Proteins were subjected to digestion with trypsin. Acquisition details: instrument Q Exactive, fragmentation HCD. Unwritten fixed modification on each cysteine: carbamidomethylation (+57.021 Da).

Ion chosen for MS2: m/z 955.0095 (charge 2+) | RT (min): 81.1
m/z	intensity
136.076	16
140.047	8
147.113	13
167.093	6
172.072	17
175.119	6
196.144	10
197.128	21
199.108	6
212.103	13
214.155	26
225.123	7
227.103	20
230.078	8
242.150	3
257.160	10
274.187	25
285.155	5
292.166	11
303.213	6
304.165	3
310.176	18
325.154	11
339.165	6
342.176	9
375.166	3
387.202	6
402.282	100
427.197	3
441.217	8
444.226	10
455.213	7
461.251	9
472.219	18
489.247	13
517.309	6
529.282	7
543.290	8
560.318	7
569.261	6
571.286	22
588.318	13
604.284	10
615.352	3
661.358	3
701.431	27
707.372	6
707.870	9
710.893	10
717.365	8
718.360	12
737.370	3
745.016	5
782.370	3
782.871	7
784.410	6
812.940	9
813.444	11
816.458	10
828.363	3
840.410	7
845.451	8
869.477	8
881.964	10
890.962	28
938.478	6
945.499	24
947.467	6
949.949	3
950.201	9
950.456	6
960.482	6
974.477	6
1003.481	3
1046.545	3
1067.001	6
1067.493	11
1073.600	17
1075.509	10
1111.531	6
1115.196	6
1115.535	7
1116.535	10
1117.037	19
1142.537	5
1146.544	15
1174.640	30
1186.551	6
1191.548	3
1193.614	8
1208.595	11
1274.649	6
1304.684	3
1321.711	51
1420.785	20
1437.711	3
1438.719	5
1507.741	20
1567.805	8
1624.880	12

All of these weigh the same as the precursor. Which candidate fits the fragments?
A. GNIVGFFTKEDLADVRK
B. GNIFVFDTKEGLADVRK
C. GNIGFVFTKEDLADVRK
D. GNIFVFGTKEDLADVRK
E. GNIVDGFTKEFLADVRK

It's C: GNIGFVFTKEDLADVRK. Counting the matched b and y ions gives 20 for A, 13 for B, 24 for C, 17 for D and 13 for E.

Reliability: 0.99
Marked peaks:
147.113,y1
303.213,y2
402.282,y3
517.309,y4
701.431,y6
816.458,y7
945.499,y8
1073.600,y9
1174.640,y10
1321.711,y11
661.358,y11^2+
1420.785,y12
710.893,y12^2+
1624.880,y14
812.940,y14^2+
869.477,y15^2+
172.072,b2
285.155,b3
342.176,b4
489.247,b5
588.318,b6
1208.595,b11
1507.741,b14
881.964,b16^2+
1304.684,y11-NH3
325.154,b4-NH3
472.219,b5-NH3
571.286,b6-NH3
717.365,b7-H2O
718.360,b7-NH3
257.160,a3
461.251,a5
560.318,a6
304.165,internal-GFV
813.444,y14^2+ iso1